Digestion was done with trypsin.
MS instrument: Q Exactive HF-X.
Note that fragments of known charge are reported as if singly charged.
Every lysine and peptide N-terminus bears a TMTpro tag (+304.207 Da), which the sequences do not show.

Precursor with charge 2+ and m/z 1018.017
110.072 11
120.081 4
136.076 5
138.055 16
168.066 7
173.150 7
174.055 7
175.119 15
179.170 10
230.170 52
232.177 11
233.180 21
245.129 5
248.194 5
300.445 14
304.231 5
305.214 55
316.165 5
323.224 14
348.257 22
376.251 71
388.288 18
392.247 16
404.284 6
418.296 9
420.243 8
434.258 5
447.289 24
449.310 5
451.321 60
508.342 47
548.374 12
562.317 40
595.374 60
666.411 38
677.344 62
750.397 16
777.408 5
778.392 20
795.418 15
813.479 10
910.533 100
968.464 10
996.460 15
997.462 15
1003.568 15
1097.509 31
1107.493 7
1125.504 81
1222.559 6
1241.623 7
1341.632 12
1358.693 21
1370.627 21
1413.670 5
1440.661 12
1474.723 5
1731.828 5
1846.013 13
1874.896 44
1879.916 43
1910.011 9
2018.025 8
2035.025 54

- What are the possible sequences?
  #1 AADDTW(+31.99)EPFASGK (strong, 90%)

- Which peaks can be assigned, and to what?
  y1 451.32, y2 508.34, y3 595.37, y4 666.41, y5 813.48, y6 910.53, y9 1358.69, b1 376.25, b2 447.29, b3 562.32, b4 677.34, b5 778.39, b6 996.46, b7 1125.50, b8 1222.56, b10 1440.66, b7-H2O 1107.49, a1 348.26, a5 750.40, a6 968.46, a7 1097.51, p 2035.03, internal PF 245.13, internal PFA 316.17, imm F 120.08, cleaved tag 305.21, b6 iso1 997.46

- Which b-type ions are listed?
  b1, b2, b3, b4, b5, b6, b7, b8 and b10.